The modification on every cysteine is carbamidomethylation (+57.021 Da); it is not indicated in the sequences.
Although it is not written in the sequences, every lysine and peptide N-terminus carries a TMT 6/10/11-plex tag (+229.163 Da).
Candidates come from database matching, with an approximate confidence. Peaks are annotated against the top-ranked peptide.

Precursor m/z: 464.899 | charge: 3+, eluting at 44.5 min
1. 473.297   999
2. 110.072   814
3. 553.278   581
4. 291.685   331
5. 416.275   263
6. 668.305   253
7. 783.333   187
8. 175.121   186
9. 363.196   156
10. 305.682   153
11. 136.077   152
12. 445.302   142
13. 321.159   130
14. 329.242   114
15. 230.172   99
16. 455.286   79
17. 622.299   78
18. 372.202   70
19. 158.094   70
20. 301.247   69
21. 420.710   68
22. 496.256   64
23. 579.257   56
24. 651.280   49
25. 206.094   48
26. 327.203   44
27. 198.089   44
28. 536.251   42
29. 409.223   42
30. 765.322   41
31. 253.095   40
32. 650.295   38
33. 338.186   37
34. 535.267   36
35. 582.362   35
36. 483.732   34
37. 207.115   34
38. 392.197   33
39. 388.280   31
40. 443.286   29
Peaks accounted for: 175.121 y1, 338.186 y2, 409.223 y3, 496.256 y4, 553.278 y5, 668.305 y6, 783.333 y7, 329.242 b1, 416.275 b2, 473.297 b3, 305.682 b4^2, 363.196 b5^2, 420.710 b6^2, 158.094 y1-17, 321.159 y2-17, 392.197 y3-17, 535.267 y5-18, 536.251 y5-17, 650.295 y6-18, 651.280 y6-17, 765.322 y7-18, 455.286 b3-18, 483.732 b8-18^2, 301.247 a1, 388.280 a2, 445.302 a3, 253.095 HD internal, 110.072 H immonium, 136.077 Y immonium, 230.172 cleaved tag
Match: VSGHDN(deam)GSAYR (confidence 0.99)
Modified residues: deamidation on N6 | Calculated mass: 1391.6632 Da | Share of listed intensity explained: 87% | Backbone bonds with an ion: 10 of 10 | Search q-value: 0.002 | From protein: Prokaryotic membrane lipoprotein lipid attachment site profile (Dhaf_0293, B8G0U2) | Location: 116-126 | Taxon: Desulfitobacterium hafniense | Neutral mass: 1391.675 Da | Residues the ladder does not order: none

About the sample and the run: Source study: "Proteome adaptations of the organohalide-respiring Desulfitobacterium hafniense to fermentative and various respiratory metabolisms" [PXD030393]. Source organism: Desulfitobacterium hafniense DCB-2. Sample conditions: strain: DCB-2; material: cells; extract: OFF-Gel peptide fraction; fraction: 04. Digestion: trypsin. The peptide ions were fragmented by HCD; the mass spectrometer was Orbitrap Fusion Lumos.